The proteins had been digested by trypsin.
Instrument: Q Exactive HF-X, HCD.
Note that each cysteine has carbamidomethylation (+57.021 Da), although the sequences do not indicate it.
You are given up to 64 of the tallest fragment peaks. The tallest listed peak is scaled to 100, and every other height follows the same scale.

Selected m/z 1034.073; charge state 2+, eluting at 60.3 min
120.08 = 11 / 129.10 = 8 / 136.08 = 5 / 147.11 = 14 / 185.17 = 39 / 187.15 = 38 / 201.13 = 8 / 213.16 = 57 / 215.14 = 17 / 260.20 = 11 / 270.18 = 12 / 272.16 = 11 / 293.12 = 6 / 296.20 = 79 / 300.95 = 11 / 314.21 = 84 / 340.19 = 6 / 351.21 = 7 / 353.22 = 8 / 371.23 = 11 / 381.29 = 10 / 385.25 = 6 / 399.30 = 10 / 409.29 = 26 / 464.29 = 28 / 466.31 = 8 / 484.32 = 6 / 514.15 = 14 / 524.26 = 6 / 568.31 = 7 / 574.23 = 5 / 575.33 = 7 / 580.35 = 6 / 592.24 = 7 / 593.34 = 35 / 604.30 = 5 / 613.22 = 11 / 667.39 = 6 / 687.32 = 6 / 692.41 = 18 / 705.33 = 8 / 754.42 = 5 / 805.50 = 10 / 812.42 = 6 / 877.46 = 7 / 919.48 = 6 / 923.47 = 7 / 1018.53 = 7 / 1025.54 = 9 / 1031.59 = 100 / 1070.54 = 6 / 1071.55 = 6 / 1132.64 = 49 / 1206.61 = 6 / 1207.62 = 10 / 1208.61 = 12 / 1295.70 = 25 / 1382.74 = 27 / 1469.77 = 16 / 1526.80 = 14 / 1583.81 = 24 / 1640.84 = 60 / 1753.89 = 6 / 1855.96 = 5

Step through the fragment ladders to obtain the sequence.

The precursor's neutral mass is 2066.131 Da, given m/z 1034.073 and charge 2+.

The y ladder begins at 19.018 (water plus a proton) and is read from the C-terminus:
y1 147.11: +128.09 = K
y2 260.20: +113.09 = L/I
y4 464.29: +204.09 = possibly F + G (order not shown)
y5 593.34: +129.05 = E
y6 692.41: +99.07 = V
y(n) 1031.59: +339.18 = unidentified residues
y(n) 1132.64: +101.05 = T
y(n) 1295.70: +163.06 = Y
y(n) 1382.74: +87.04 = S
y(n) 1469.77: +87.03 = S
y(n) 1526.80: +57.03 = G
y(n) 1583.81: +57.01 = G
y(n) 1640.84: +57.03 = G
From the last y ion up to MH+: 426.30 = unidentified residues

b ladder (N-terminus first), start = proton (1.007):
b2 213.16: +212.15 = possibly L/I + V (order not shown)
b3 314.21: +101.05 = T
b5 484.32: +170.11 = possibly A + V, or G + L/I (order not shown)

The complement of y 1640.84 lies 113.10 from b 314.21: L/I

Reading, N- to C-terminus: (212.15 Da)TLGGGSSYT(339.18 Da)VE(204.09 Da)LK (unresolved stretches are given as masses). L is written for L/I.

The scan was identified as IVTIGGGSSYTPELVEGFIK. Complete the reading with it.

The gap of 212.15 is IV, calculated 212.152.
The gap of 339.18 is PEL, calculated 339.179.
The gap of 204.09 is GF, calculated 204.090.
Its calculated mass is 2066.094 Da, and the precursor gives 2066.131.

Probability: 99%
Interpreted peaks:
immonium F	120.08
y1-H2O+	129.10
immonium Y	136.08
y1+	147.11
a2+	185.17
TI-CO internal	187.15
VT internal	201.13
b2+	213.16
TI internal	215.14
y2+	260.20
TIG internal	272.16
b3-H2O+	296.20
b3+	314.21
PEL internal	340.19
VTIG internal	371.23
b4-H2O+	409.29
y4+	464.29
b5-H2O+	466.31
b5+	484.32
PELVE internal	568.31
y5-H2O+	575.33
b7-H2O+	580.35
y5+	593.34
b8-H2O+	667.39
y6+	692.41
b9-H2O+	754.42
y17++	877.46
y18-NH3++	919.48
b11-H2O+	1018.53
y9+	1031.59
y10+	1132.64
y11+	1295.70
y12+	1382.74
y13+	1469.77
y14+	1526.80
y15+	1583.81
y16+	1640.84